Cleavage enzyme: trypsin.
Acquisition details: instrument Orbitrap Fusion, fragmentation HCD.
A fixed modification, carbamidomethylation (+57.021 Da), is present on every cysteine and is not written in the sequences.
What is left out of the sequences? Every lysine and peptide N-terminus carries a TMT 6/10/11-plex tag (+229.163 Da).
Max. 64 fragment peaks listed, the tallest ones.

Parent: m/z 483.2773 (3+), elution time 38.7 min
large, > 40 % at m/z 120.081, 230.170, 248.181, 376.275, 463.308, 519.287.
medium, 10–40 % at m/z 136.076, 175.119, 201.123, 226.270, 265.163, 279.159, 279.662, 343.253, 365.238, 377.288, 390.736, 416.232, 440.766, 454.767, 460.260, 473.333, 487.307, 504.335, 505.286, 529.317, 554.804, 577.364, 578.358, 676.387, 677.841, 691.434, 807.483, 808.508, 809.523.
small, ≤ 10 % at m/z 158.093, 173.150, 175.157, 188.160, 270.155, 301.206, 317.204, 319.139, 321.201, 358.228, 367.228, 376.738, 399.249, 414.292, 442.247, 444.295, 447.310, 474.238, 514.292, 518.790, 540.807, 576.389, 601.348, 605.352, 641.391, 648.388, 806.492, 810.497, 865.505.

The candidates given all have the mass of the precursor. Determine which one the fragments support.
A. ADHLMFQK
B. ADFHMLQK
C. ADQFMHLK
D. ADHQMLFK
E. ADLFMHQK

Answer: E
Series b and y, matched ions: 4 for A, 4 for B, 3 for C, 3 for D and 9 for E.

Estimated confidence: 0.99
Peak identities:
- tag ion, 230.17
- y1, 376.28
- immonium F, 120.08
- y5^2, 460.26
- b4, 676.39
- b3, 529.32
- b2, 416.23
- y2, 504.34
- y2-NH3, 487.31
- a4, 648.39
- b1, 301.21
- y3, 641.39
- y3^2, 321.20